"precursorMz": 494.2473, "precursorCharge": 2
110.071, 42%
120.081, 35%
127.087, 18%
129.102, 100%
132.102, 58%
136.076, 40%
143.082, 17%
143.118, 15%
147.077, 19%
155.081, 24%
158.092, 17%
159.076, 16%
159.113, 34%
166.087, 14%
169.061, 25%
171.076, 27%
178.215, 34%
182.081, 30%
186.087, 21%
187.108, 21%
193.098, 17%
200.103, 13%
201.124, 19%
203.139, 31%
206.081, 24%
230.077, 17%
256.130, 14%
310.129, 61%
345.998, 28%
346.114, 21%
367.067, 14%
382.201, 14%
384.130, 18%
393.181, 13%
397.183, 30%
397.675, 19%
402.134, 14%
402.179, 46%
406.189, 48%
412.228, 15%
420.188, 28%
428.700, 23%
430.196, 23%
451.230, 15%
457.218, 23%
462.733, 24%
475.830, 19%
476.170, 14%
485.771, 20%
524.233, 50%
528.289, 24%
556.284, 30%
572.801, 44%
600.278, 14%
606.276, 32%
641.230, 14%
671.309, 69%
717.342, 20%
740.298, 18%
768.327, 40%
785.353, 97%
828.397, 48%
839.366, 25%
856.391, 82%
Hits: {"GQRDVDNAL": "confident"}
Chemical formula: C39H66N14O16
Theoretical neutral mass: 986.4781 Da
Matched intensity: 35%
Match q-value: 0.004
Protein: Talin-1 (TLN1, Q9Y490)
Protein positions: 1205-1213
Order not fixed by the main ion series: G1-Q2, R3-D4
Ion assignments:
* 785.353 = b7
* 856.391 = b8
* 671.309 = b6
* 132.102 = y1
* 828.397 = a8
* 768.327 = b7-NH3
* 203.139 = y2
* 556.284 = b5
* 420.188 = b8-NH3++
* 169.061 = b2-NH3
* 839.366 = b8-NH3
* 528.289 = a5
* 428.700 = b8++
* 457.218 = b4
* 186.087 = b2
* 158.092 = a2
* 393.181 = b7++

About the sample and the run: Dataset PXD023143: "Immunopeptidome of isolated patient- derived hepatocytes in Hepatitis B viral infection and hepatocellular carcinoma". Organism: Homo sapiens. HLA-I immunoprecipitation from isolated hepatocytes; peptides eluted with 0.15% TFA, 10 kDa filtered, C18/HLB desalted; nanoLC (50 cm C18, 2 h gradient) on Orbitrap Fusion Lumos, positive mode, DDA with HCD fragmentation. Recorded for this sample: extract: HLA-I bound peptides (immunoprecipitation). These are peptides measured without any protease digest. Instrument: Orbitrap Fusion Lumos; fragmentation: HCD.